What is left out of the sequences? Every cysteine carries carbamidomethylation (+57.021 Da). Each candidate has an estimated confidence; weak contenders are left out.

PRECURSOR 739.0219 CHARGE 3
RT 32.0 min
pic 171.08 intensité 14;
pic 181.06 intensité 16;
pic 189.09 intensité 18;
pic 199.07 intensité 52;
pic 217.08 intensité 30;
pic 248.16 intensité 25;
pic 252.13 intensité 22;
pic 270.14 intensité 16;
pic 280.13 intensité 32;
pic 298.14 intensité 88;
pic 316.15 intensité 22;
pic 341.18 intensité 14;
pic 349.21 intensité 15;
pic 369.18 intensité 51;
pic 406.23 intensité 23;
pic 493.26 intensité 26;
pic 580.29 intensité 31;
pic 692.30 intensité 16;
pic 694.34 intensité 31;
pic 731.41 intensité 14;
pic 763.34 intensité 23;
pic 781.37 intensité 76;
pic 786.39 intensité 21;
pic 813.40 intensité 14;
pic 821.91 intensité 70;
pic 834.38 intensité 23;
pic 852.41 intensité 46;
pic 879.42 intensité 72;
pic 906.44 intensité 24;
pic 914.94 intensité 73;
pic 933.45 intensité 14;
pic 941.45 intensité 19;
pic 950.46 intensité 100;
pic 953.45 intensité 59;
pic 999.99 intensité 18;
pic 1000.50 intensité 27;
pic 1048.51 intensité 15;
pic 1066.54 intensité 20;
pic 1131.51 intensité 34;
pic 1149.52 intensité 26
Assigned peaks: {"248.16": "y2", "349.21": "y3", "406.23": "y4", "493.26": "y5", "580.29": "y6", "694.34": "y7", "781.37": "y8", "852.41": "y9", "953.45": "y10", "1066.54": "y11", "786.39": "y15^2+", "821.91": "y16^2+", "879.42": "y17^2+", "914.94": "y18^2+", "950.46": "y19^2+", "999.99": "y20^2+", "217.08": "b2", "316.15": "b3", "1149.52": "b11", "813.40": "y16-17^2+", "941.45": "y19-18^2+", "199.07": "b2-18", "298.14": "b3-18", "369.18": "b4-18", "1131.51": "b11-18", "189.09": "a2", "1000.50": "y20^2+ isotope"}
Top hit: ESVAADAGRYEITASNSSGTTK
Assignment confidence: 99%
Mods: none | Calculated monoisotopic mass: 2214.0400 Da | Cleavages seen: 16 of 21 | Measured neutral mass: 2214.044 Da | Residues whose order the peaks leave open: E1-S2, G8-E11, T21-K22

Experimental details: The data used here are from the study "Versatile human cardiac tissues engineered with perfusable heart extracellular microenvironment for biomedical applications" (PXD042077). Sampled organism(s): Sus scrofa domesticus. Recorded for this sample: material: decellularized heart extracellular matrix hydrogel. Protease: trypsin. How were the spectra acquired? On Q Exactive HF, using HCD.